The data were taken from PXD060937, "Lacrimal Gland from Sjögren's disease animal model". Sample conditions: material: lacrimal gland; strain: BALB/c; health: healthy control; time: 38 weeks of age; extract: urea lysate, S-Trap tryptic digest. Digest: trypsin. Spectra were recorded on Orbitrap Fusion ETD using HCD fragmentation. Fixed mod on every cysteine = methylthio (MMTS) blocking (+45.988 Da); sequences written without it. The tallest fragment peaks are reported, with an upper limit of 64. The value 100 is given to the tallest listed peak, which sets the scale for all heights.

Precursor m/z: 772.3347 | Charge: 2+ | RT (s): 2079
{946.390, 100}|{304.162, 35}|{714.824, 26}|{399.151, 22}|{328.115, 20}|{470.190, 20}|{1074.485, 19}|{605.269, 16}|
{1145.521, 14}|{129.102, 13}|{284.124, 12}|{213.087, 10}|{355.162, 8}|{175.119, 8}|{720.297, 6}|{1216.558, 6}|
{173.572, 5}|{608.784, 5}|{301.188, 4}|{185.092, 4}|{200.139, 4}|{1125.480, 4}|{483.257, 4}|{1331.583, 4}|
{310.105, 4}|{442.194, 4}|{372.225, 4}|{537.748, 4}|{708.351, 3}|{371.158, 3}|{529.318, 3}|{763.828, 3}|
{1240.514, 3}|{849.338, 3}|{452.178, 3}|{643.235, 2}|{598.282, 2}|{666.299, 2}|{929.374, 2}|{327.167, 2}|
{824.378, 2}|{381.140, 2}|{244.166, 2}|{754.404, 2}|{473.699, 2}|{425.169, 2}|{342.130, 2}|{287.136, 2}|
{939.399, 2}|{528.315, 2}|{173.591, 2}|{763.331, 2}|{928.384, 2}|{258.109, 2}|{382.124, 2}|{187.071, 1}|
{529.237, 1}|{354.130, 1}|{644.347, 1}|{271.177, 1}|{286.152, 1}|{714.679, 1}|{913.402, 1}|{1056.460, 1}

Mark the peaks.
y1 175.119
a2 185.092
int. DA 187.071
int. AK 200.139
b2 213.087
int. DAA 258.109
int. AAK 271.177
int. PDA 284.124
y2-18 286.152
y2-17 287.136
y2 304.162
b3-18 310.105
b3 328.115
int. PED 342.130
int. PDAA 355.162
a4 371.158
b4-18 381.140
b4 399.151
y6^2 425.169
a5 442.194
b5-18 452.178
b5 470.190
y7^2 473.699
int. PDAAK 483.257
y8-17^2 529.237
y8^2 537.748
b6 598.282
y4 605.269
y10^2 608.784
int. PEDWD 643.235
y11^2 666.299
y12^2 714.824
y5 720.297
precursor-18^2 763.331
precursor-17^2 763.828
b8 824.378
y6 849.338
y7-18 928.384
y7-17 929.374
b9 939.399
y7 946.390
y8 1074.485
b10 1125.480
y9 1145.521
y10 1216.558
b11 1240.514
y11 1331.583

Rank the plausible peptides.
DPDAAKPEDWDER
Confidence: very high

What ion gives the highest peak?
Ion: y7. m/z: 946.390. Corresponds to the last 7 residues (PEDWDER), charge 1+.

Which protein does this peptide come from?
Calreticulin (Calr, P14211), residues 210 to 222.

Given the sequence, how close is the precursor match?
Using the theoretical m/z of 772.3366, one obtains an error of -2.5 ppm.